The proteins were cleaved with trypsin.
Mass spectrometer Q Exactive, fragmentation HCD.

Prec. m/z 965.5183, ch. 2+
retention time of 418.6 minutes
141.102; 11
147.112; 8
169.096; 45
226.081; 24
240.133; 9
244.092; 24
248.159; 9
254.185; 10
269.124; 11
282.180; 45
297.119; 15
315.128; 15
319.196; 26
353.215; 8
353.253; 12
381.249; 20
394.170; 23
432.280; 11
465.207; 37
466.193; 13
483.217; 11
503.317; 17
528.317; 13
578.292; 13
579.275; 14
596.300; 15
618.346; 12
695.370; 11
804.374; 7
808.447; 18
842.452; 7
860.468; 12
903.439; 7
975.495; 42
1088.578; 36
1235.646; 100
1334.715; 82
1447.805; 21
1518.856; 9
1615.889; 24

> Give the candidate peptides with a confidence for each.
ENAPAIVFIDEIDAIATK [0.90]

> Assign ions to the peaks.
147.112 y1
248.159 y2
319.196 y3
432.280 y4
503.317 y5
618.346 y6
860.468 y8
975.495 y9
1088.578 y10
1235.646 y11
1334.715 y12
1447.805 y13
1615.889 y15
808.447 y15^2
244.092 b2
315.128 b3
483.217 b5
596.300 b6
695.370 b7
226.081 b2-H2O
297.119 b3-H2O
394.170 b4-H2O
465.207 b5-H2O
466.193 b5-NH3
578.292 b6-H2O
579.275 b6-NH3
141.102 AP-CO internal
169.096 AP internal
240.133 APA internal
282.180 PAI internal
353.215 APAI internal
381.249 PAIV internal
528.317 PAIVF internal

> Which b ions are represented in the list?
b2, b3, b5, b6 and b7.

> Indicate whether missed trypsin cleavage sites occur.
None.